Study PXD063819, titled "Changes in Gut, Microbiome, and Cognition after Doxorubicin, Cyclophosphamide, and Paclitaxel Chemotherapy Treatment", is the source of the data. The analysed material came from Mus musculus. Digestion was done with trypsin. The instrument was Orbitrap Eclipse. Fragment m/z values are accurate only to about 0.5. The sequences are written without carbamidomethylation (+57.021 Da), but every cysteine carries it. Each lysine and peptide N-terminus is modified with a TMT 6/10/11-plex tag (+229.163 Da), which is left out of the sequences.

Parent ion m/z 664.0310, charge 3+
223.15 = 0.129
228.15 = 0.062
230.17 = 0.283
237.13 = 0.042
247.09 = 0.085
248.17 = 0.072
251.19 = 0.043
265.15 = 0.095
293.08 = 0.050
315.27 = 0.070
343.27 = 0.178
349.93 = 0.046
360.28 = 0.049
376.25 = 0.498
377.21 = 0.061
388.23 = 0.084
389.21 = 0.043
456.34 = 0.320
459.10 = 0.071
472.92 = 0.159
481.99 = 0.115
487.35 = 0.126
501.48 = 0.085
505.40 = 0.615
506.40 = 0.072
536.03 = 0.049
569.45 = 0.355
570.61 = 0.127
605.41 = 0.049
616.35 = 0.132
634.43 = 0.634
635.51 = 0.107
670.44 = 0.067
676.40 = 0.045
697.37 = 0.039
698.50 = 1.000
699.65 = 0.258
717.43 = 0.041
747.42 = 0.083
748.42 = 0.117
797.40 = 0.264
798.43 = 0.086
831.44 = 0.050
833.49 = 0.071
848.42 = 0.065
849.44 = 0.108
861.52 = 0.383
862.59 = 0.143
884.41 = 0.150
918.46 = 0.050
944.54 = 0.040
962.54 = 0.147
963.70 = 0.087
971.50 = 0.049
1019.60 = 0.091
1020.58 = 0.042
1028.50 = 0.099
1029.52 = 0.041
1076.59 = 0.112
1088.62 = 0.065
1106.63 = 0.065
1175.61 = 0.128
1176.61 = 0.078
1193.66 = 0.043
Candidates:
1. LLLEYTGSSYEEK: secure
Molecular formula: C85[13C]8H146N16[15N]2O29
Calculated mass: 1989.0712 Da
Share of listed intensity explained: 77%
Bond coverage: 12 of 12
Fragment matches:
315.27 → a1+
343.27 → b1+
376.25 → y1+
377.21 → y1+ 13C
456.34 → b2+
472.92 → b6-H2O++
481.99 → b6++
487.35 → y2-H2O+
501.48 → b7-H2O++
505.40 → y2+
506.40 → y2+ 13C
569.45 → b3+
570.61 → b3+ 13C
616.35 → y3-H2O+
634.43 → y3+
635.51 → y3+ 13C
698.50 → b4+
699.65 → b4+ 13C
797.40 → y4+
798.43 → y4+ 13C
833.49 → a5+
861.52 → b5+
862.59 → b5+ 13C
884.41 → y5+
944.54 → b6-H2O+
962.54 → b6+
963.70 → b6+ 13C
971.50 → y6+
1019.60 → b7+
1020.58 → b7+ 13C
1028.50 → y7+
1029.52 → y7+ 13C
1088.62 → b8-H2O+
1106.63 → b8+
1175.61 → b9-H2O+
1176.61 → b9-H2O+ 13C
1193.66 → b9+